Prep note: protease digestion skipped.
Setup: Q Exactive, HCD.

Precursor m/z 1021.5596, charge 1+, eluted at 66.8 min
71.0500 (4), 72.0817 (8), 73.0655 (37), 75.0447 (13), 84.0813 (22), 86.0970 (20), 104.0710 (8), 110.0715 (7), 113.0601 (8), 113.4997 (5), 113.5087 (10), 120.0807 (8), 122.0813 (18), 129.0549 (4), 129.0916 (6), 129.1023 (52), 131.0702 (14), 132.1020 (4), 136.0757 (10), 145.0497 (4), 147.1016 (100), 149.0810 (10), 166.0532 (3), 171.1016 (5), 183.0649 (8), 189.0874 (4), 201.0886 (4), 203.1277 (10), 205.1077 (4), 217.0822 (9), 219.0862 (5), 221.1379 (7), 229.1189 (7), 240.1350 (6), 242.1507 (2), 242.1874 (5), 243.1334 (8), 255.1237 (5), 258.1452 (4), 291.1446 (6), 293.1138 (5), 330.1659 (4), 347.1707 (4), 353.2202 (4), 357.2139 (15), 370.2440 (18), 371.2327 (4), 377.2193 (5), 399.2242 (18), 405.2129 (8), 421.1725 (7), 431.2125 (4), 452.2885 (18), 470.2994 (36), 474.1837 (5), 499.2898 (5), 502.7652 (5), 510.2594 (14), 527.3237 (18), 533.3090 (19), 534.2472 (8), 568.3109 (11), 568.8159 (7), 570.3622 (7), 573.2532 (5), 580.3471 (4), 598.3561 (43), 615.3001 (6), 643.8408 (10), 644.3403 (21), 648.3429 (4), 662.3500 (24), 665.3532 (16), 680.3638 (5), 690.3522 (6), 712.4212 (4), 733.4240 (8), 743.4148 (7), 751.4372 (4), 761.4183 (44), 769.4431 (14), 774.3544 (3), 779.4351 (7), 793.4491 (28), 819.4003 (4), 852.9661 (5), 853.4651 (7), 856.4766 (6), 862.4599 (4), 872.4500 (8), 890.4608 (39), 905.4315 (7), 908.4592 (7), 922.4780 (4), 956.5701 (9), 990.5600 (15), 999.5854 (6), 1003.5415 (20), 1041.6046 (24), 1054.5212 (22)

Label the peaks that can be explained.
72.0817 immonium V, 84.0813 immonium K-17, 86.0970 immonium L/I, 132.1020 y1, 136.0757 immonium Y, 229.1189 b2, 242.1507 internal LGA, 243.1334 y2-18, 353.2202 internal EKL-18, 357.2139 b3, 370.2440 internal KLGA, 371.2327 internal EKL, 405.2129 internal LGAY, 421.1725 internal GAYE, 452.2885 b4-18, 470.2994 b4, 527.3237 b5, 534.2472 y5-18, 570.3622 a6, 580.3471 b6-18, 598.3561 b6, 665.3532 y6, 733.4240 a7, 743.4148 b7-18, 761.4183 b7, 793.4491 y7, 872.4500 b8-18, 890.4608 b8, 922.4780 y8, 1003.5415 p-18

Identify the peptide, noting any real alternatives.
VEKLGAYEL
Est. probability: 0.99

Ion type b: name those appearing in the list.
b2, b3, b4, b5, b6, b7 and b8.